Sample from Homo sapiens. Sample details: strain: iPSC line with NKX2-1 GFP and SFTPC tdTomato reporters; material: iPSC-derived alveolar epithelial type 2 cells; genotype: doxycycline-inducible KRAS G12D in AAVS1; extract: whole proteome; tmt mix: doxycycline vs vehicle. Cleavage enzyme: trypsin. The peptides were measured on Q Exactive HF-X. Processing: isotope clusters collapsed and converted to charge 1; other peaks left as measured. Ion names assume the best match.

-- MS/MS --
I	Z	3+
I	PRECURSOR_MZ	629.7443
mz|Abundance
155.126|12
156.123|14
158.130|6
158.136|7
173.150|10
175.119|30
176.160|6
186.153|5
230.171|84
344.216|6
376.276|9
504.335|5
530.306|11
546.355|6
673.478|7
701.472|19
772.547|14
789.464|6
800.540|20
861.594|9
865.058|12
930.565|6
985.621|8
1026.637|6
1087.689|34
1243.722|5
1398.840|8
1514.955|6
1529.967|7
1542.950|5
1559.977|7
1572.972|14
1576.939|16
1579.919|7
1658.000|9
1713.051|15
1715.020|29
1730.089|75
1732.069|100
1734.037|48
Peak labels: 376.276: y1 +K(+229.16), 504.335: y2 +Q, 861.594: y3 +K(+229.16), 1087.689: y5 +PE, 344.216: b1 +(+229.16)-N, 701.472: b2 +K(+229.16), 800.540: b3 +V, 1026.637: b5 +PE, 673.478: a2, 772.547: a3, 230.171: cleaved tag
Best candidate: (+229.16)-NK(+229.16)VPEK(+229.16)QK(+229.16)
Conf.: 0.99
Modifications: a TMT 6/10/11-plex tag on the N-terminus, a TMT 6/10/11-plex tag on K2, a TMT 6/10/11-plex tag on K6 and a TMT 6/10/11-plex tag on K8; Bonds covered: 6 of 7; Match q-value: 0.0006; Order taken from the database: P4-E5